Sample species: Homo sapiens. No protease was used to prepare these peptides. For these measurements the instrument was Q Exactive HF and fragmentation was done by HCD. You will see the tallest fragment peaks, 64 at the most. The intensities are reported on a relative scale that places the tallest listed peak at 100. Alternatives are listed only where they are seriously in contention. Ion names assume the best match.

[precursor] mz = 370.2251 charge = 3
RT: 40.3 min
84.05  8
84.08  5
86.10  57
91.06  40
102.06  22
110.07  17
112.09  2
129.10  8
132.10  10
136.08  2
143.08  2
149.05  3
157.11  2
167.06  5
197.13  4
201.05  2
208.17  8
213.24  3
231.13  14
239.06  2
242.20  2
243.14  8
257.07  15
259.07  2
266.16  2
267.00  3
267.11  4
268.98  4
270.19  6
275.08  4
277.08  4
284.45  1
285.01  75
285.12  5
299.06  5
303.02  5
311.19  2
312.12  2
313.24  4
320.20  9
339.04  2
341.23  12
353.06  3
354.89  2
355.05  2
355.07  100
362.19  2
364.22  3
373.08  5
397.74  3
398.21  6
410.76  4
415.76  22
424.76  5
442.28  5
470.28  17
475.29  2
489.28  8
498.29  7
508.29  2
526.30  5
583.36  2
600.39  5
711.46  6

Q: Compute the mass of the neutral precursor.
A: 1107.653 Da, obtained as 3 × (m/z − 1.00728).

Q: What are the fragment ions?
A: 132.10 (y(1) +L), 398.21 (y(3) +HE), 526.30 (y(4) +K), 320.20 (y(5)^2+ +L), 270.19 (b(2) +RL), 341.23 (b(3) +A), 470.28 (b(4) +E), 583.36 (b(5) +L), 711.46 (b(6) +K), 424.76 (b(7)^2+ +H), 489.28 (b(8)^2+ +E), 243.14 (y(2)-18), 508.29 (y(4)-18), 311.19 (y(5)-18^2+), 415.76 (b(7)-18^2+), 242.20 (a(2)), 313.24 (a(3)), 442.28 (a(4)), 364.22 (precursor-18^3+), 84.05 (immonium E-18), 84.08 (immonium K-17), 86.10 (immonium L/I), 102.06 (immonium E), 110.07 (immonium H), 112.09 (immonium R-17)

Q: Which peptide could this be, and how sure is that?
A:
1. RLAELKHEL (confident, 99%)

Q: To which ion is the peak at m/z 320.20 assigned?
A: m/z 320.20: y(5)^2+, the last 5 residues (LKHEL), charge 2+.

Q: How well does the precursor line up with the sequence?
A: With a calculated m/z of 370.2206, the error comes to +12.1 ppm.